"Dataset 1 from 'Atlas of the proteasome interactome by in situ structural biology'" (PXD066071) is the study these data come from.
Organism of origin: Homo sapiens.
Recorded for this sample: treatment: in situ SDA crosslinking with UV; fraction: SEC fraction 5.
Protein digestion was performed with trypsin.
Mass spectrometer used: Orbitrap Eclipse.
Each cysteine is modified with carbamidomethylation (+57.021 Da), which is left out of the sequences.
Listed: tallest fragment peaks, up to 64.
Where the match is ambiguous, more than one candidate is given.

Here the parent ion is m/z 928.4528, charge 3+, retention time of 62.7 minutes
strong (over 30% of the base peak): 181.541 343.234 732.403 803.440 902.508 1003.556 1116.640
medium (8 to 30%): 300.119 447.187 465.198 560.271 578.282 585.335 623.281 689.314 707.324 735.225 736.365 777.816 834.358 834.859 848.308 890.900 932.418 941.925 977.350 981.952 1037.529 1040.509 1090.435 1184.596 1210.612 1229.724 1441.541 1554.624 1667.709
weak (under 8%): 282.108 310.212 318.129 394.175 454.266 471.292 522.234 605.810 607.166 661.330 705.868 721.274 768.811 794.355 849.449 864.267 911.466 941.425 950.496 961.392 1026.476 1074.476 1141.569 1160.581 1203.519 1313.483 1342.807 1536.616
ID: DTTFLESDCDEQLLITVAFNQPVK - secure, 99%
Modifications: only the fixed ones
Chemical formula: C122H191N29O43S
Precursor error: -0.2 ppm
Bond coverage: 16 of 23
From protein: Thioredoxin-like protein 1 (TXNL1, O43396)
Taxon: Homo sapiens
Observed mass: 2782.337 Da
Order taken from the database: D1-T3, D8-E11, P22-K24
Matched peaks:
mz,ion
343.234,y3
471.292,y4
585.335,y5
732.403,y6
803.440,y7
902.508,y8
1003.556,y9
1116.640,y10
1229.724,y11
1342.807,y12
318.129,b3
465.198,b4
578.282,b5
707.324,b6
794.355,b7
1313.483,b11
1441.541,b12
1554.624,b13
1667.709,b14
454.266,y4-NH3
300.119,b3-H2O
447.187,b4-H2O
560.271,b5-H2O
689.314,b6-H2O
1536.616,b13-H2O